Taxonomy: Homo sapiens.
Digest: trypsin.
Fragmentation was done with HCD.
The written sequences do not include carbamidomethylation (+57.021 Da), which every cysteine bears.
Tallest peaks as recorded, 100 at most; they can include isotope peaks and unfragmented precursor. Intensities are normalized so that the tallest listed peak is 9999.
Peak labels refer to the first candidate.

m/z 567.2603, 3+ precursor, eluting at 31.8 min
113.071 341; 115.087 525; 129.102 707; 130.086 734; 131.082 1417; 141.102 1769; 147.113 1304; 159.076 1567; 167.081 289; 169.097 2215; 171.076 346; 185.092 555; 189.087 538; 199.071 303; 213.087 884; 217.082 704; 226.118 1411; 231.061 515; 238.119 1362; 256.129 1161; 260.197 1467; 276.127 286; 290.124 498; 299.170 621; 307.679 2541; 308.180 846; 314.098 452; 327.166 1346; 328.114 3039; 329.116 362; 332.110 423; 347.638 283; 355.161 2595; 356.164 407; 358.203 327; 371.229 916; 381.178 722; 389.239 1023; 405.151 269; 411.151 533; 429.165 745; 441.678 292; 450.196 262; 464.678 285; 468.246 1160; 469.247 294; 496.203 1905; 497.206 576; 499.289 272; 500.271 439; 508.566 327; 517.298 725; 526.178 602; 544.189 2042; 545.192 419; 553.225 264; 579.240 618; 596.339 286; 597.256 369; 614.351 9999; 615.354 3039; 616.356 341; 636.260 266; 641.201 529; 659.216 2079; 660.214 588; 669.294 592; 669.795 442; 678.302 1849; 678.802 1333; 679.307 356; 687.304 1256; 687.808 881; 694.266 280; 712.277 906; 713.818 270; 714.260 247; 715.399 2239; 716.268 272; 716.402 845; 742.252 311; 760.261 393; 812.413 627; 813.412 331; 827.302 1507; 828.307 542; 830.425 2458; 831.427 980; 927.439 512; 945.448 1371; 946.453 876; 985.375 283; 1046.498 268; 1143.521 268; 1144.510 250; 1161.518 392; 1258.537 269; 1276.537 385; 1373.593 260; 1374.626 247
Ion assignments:
y(1) +K	147.11
y(2) +L	260.20
y(3) +E	389.24
y(4) +Q	517.30
y(5) +P	614.35
y(5)++	307.68
y(6) +T	715.40
y(6)++	358.20
y(7) +D	830.43
y(8) +D	945.45
y(9) +T	1046.50
y(10) +D	1161.52
y(12)++ +PD	687.30
b(2) +AS	159.08
b(3) +P	256.13
b(4) +A	327.17
b(10)	985.38
y(1)-H2O	129.10
y(1)-NH3	130.09
y(3)-H2O	371.23
y(4)-H2O	499.29
y(4)-NH3	500.27
y(5)-H2O	596.34
y(7)-H2O	812.41
y(8)-H2O	927.44
y(10)-H2O	1143.52
y(10)-NH3	1144.51
y(11)-H2O	1258.54
y(12)-H2O++	678.30
y(13)-H2O++	713.82
b(3)-H2O	238.12
b(7)-H2O	636.26
a(2)	131.08
a(4)	299.17
internal PA-CO	141.10
internal SP-H2O	167.08
internal PA	169.10
internal SP	185.09
internal DT-CO	189.09
internal DT-H2O	199.07
internal PD	213.09
internal DT	217.08
internal PQ	226.12
internal DD	231.06
internal DDT-H2O	314.10
internal PDD	328.11
internal DDT	332.11
internal PQE	355.16
internal PAPD	381.18
internal PQEL	468.25
internal PAPDD	496.20
internal PDDTD	544.19
internal PDDTDD	659.22
y(5)++ isotope	308.18
internal PDD isotope	329.12
internal PQE isotope	356.16
internal PQEL isotope	469.25
internal PAPDD isotope	497.21
internal PDDTD isotope	545.19
y(5) isotope	615.35
y(5) 2nd isotope	616.36
internal PDDTDD isotope	660.21
y(12)-H2O++ isotope	678.80
y(12)-H2O++ 2nd isotope	679.31
y(12)++ isotope	687.81
y(6) isotope	716.40
y(7)-H2O isotope	813.41
y(7) isotope	831.43
y(8) isotope	946.45
Rank 1: ASPAPDDTDDTPQELK - 99%
Formula: C70H110N18O31; Calculated mass: 1698.7584 Da; Mass error: +0.4 ppm; Bonds covered: 13 of 15